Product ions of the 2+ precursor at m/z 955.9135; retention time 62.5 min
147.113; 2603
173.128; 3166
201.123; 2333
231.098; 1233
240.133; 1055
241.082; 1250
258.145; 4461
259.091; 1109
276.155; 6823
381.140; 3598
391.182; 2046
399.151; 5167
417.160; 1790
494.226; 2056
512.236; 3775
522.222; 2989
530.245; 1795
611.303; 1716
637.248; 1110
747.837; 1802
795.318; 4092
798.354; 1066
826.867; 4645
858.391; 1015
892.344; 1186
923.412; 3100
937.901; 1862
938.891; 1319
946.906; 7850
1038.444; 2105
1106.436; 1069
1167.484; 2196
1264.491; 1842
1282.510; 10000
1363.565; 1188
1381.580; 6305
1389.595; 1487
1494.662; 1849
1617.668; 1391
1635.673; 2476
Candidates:
1. EEGTLVDEDKGTDMDEK [0.99]
Mods: none | Molecular formula: C76H123N19O36S | Precursor error: +1.3 ppm | Share of listed intensity explained: 83% | Bond coverage: 14 of 16 | Order not fixed by the main ion series: G11-T12
Annotation: 1282.510 (y11); 946.906 (parent-H2O^2); 276.155 (y2); 1381.580 (y12); 399.151 (b4-H2O); 826.867 (y15^2); 258.145 (y2-H2O); 795.318 (y7); 512.236 (b5-H2O); 923.412 (y8); 522.222 (y4); 147.113 (y1); 1635.673 (b15); 1167.484 (y10); 1038.444 (y9); 391.182 (y3); 1494.662 (y13); 1264.491 (y11-H2O); 747.837 (y13^2); 530.245 (b5); 417.160 (b4); 611.303 (b6-H2O); 1389.595 (b13); 1617.668 (b15-H2O); 241.082 (b2-H2O); 231.098 (a2); 1363.565 (y12-H2O); 637.248 (y5); 259.091 (b2); 798.354 (y14^2)

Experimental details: Origin (species): Arabidopsis thaliana. Experimental condition: material: seedling nuclei; time: 10 days old; genotype: DEK3 T313A-GFP (phospho-null); treatment: GFP immunoprecipitation; extract: anti-GFP pull-down of cross-linked nuclear extract. The protease here was trypsin. Mass spectrometer Q Exactive, fragmentation HCD.